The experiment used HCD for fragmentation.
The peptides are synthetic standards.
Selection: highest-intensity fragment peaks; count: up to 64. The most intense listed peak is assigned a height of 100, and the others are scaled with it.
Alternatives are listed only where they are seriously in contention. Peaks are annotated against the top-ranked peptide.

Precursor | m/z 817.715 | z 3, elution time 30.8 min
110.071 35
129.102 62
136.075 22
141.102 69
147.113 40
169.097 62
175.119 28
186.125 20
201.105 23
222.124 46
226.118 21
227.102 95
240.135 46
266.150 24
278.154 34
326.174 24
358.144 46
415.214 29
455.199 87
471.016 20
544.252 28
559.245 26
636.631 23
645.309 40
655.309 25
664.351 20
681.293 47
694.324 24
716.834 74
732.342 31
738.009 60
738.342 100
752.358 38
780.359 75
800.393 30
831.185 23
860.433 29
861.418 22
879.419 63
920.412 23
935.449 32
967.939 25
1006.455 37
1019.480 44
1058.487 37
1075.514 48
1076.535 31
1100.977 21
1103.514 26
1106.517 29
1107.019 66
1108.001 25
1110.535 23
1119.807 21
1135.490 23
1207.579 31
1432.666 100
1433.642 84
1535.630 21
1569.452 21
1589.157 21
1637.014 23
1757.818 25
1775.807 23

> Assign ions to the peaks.
m/z 147.113: y1
m/z 278.154: y2
m/z 415.214: y3
m/z 544.252: y4
m/z 645.309: y5
m/z 860.433: y7
m/z 1075.514: y9
m/z 1432.666: y12
m/z 716.834: y12++
m/z 1757.818: y15
m/z 879.419: y15++
m/z 1106.517: y19++
m/z 738.009: y19+++
m/z 169.097: b2
m/z 240.135: b3
m/z 694.324: b7
m/z 920.412: b9
m/z 1019.480: b10
m/z 129.102: y1-H2O
m/z 1058.487: y9-NH3
m/z 222.124: b3-H2O
m/z 141.102: a2
m/z 266.150: int. PAP
m/z 326.174: int. PEV
m/z 358.144: int. PME
m/z 455.199: int. PPME
m/z 681.293: int. PPMEPE
m/z 110.071: imm(H)
m/z 738.342: y19+++ isotope
m/z 1107.019: y19++ isotope

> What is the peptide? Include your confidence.
APAPPMEPEVPEMSQSKTEHMK
Probability: 99%